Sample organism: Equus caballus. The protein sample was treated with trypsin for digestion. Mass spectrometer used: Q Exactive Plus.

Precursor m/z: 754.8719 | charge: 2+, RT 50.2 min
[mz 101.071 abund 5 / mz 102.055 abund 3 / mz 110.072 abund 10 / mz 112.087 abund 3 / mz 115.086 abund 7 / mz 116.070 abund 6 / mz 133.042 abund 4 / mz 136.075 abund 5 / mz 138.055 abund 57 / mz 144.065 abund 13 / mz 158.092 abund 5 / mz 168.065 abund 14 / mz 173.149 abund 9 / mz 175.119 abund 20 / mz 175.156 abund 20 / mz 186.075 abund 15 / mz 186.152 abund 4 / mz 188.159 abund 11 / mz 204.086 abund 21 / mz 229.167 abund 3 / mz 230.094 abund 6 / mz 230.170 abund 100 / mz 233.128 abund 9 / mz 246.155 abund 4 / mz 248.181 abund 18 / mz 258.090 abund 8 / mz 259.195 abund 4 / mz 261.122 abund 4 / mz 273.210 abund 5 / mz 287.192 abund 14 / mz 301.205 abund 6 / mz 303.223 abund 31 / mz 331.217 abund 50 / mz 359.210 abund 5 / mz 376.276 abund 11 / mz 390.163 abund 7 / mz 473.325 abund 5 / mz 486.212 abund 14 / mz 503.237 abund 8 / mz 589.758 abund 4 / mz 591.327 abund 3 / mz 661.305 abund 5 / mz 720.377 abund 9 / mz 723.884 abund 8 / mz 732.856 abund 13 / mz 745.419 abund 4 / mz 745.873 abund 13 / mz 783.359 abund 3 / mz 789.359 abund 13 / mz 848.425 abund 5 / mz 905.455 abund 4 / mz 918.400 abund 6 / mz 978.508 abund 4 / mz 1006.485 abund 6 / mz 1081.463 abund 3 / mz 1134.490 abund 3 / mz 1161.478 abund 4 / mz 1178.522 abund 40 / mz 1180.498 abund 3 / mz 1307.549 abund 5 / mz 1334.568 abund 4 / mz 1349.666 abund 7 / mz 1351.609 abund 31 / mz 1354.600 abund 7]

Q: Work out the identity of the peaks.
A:
175.119: y1 +R
246.155: y2 +A
503.237: y4 +PC(+57.02)
661.305: y6 +GT
789.359: y7 +Q
918.400: y8 +E
1081.463: y9 +Y
1178.522: y10 +P
589.758: y10++
331.217: b1 +(+229.16)-T
591.327: b3 +PY
720.377: b4 +E
848.425: b5 +Q
905.455: b6 +G
1006.485: b7 +T
158.092: y1-NH3
486.212: y4-NH3
1161.478: y10-NH3
303.223: a1
978.508: a7
745.873: prec-H2O++
390.163: PYE internal
101.071: imm(Q)
102.055: imm(E)
112.087: imm(R-NH3)
133.042: imm(C(cam))
136.075: imm(Y)
230.170: intact tag

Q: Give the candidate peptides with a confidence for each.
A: (+229.16)-TPYEQGTPC(+57.02)AR
Confidence: firm

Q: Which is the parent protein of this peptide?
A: Cysteine-rich secretory protein 3 (CRISP3, O19010), residues 183 to 193 (shared; other genes: 1).

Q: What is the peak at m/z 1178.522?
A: At m/z 1178.522 the ion is y10, which denotes the last 10 residues (PYEQGTPCAR), charge 1+.

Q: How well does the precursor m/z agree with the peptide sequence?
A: Calculated m/z 754.8719 implies an error of 0.0 ppm.

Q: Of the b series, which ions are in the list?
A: b1, b3, b4, b5, b6 and b7.